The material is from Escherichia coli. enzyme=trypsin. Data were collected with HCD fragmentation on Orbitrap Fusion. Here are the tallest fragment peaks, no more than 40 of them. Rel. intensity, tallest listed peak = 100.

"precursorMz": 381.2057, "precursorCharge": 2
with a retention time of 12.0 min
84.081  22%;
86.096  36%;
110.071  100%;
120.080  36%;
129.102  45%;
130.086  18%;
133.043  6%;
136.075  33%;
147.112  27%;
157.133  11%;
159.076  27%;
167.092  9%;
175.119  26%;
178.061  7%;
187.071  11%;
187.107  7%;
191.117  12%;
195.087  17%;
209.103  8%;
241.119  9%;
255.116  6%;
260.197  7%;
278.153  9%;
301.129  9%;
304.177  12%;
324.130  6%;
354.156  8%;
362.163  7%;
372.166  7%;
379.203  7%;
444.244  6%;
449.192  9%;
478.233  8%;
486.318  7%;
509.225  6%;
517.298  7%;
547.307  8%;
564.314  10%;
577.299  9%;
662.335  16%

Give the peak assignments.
[(129.102, "y1-H2O"), (86.096, "imm L/I"), (147.112, "y1"), (84.081, "imm K-NH3"), (130.086, "y1-NH3"), (662.335, "y6"), (547.307, "y5"), (260.197, "y2"), (187.107, "a2")]

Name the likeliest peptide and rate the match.
VDADTLK
Confidence in the match: very strong, 98%

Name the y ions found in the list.
y1, y2, y5 and y6.

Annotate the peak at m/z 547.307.
Peak m/z 547.307 -> y5: the last 5 residues (ADTLK), charge 1+.

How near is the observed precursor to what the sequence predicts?
Calculation gives m/z 381.2056, hence an error of +0.2 ppm.

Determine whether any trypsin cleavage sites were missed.
No, none.